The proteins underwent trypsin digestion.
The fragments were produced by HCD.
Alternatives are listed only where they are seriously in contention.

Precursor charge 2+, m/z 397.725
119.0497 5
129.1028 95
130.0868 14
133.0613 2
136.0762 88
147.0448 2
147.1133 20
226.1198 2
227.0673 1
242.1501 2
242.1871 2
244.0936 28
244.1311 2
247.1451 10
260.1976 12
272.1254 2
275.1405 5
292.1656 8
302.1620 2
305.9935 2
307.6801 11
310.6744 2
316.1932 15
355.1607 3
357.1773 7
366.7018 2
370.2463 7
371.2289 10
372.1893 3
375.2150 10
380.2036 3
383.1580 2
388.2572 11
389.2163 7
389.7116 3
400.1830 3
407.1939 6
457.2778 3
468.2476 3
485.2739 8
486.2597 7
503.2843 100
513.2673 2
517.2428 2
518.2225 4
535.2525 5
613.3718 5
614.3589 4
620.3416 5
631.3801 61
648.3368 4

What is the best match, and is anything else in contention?
YKDQIK (high)

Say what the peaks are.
{"y1-H2O": 129.1028, "y1-NH3": 130.0868, "immonium Y": 136.0762, "y1": 147.1133, "int. QI": 242.1501, "y2-H2O": 242.1871, "int. DQ": 244.0936, "int. KD": 244.1311, "y2": 260.1976, "b2-NH3": 275.1405, "b2": 292.1656, "y5-NH3 2+": 307.6801, "y5 2+": 316.1932, "int. DQI": 357.1773, "y3-H2O": 370.2463, "y3-NH3": 371.2289, "int. KDQ": 372.1893, "y3": 388.2572, "precursor-NH3 2+": 389.2163, "b3": 407.1939, "y4-H2O": 485.2739, "y4-NH3": 486.2597, "y4": 503.2843, "b4-H2O": 517.2428, "b4-NH3": 518.2225, "b4": 535.2525, "y5-H2O": 613.3718, "y5-NH3": 614.3589, "a5": 620.3416, "y5": 631.3801, "b5": 648.3368}

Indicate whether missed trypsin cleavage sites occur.
Cleavage did not occur after K2; the total is 1.